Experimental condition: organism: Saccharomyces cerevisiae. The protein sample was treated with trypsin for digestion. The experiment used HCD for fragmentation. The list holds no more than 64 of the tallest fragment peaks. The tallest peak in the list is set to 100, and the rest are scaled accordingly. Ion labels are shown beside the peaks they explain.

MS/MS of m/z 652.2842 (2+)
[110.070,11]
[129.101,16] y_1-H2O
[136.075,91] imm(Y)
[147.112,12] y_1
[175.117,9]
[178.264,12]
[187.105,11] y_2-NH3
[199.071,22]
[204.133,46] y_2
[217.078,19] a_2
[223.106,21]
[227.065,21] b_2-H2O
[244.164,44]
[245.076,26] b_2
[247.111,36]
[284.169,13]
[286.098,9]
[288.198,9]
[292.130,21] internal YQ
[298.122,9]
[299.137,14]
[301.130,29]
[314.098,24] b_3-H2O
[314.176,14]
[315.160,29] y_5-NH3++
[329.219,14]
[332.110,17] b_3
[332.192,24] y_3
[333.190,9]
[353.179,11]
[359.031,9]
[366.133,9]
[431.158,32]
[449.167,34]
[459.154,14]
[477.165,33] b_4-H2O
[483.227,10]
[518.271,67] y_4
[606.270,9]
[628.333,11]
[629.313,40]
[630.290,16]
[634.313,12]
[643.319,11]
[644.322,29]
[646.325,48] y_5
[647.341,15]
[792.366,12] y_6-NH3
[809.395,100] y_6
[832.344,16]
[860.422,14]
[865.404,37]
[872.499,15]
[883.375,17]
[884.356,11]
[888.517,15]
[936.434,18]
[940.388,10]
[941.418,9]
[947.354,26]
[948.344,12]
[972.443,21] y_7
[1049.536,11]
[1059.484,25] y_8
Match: EDSYYQWQGK
Confidence in the match: confident
Precursor error: +1.7 ppm
Matched intensity: 47%
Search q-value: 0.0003
Precursor neutral mass: 1302.554 Da